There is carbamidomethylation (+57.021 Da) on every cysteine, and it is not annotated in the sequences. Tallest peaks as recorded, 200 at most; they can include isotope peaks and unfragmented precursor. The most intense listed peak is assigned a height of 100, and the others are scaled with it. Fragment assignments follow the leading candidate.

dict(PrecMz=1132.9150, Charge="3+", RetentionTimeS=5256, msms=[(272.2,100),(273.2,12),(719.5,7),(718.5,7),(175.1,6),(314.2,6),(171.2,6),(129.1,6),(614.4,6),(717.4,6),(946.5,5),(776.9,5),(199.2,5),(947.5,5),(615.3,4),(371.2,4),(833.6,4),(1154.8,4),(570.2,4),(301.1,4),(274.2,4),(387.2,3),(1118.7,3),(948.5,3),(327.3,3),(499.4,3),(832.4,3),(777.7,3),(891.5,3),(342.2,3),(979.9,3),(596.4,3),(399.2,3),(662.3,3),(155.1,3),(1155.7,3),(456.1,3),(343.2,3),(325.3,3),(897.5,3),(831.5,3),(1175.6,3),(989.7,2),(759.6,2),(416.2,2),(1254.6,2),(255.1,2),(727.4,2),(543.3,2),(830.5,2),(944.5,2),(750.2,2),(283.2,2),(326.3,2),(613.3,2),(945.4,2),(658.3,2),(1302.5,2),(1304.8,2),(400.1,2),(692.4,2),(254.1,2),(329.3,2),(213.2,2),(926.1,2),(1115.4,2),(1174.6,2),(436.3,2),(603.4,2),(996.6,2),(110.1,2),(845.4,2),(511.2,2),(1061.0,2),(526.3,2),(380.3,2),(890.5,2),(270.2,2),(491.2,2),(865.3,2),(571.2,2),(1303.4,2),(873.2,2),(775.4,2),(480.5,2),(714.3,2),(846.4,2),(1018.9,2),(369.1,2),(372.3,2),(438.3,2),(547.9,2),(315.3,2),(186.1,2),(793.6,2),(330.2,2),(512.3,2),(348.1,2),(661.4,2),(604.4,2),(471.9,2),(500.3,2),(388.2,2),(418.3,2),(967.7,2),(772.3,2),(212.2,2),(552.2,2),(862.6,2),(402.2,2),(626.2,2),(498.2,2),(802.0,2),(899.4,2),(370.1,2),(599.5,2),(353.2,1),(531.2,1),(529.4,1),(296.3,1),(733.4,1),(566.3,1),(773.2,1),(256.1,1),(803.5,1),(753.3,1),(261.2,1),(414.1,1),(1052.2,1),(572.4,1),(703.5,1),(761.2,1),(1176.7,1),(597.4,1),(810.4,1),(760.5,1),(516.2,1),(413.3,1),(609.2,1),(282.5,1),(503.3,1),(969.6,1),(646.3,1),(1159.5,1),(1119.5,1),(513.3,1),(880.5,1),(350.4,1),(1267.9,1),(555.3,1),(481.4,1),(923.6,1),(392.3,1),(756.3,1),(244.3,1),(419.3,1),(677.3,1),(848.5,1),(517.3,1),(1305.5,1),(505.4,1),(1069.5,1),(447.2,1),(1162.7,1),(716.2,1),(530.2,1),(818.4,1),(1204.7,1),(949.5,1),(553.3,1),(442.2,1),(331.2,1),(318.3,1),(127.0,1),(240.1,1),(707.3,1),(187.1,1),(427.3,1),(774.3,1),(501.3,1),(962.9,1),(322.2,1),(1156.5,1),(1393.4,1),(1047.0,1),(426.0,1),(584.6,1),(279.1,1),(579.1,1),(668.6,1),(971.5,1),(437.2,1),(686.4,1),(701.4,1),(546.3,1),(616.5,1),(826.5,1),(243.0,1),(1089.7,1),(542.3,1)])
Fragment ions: 175.1 = y(1) +R, 272.2 = y(2) +P, 387.2 = y(3) +D, 613.3 = y(5) +PE, 727.4 = y(6) +N, 897.5 = y(8) +AV, 1154.8 = y(11) +TGV, 199.2 = b(2) +(+26.02)-TA, 314.2 = b(3) +D, 371.2 = b(4) +G, 614.4 = b(6) +KD, 171.2 = a(2), 1155.7 = y(11) M+1
Rank 1: (+26.02)-TADGKDYLVVATTRPETILGDTGVAVNPEDPR (45%); alternatively (+26.02)-TADGKDYLVVATTRPETLLGDTGVAVNPEDPR (45%)

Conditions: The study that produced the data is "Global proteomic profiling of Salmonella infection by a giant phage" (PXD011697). Sampled organism(s): Salmonella phage SPN3US. Conditions of this sample: material: cells; medium: M9CA medium with glucose. The digesting enzyme was trypsin. Instrument of acquisition: Orbitrap Fusion Lumos. Fragment tolerance: 0.5 m/z.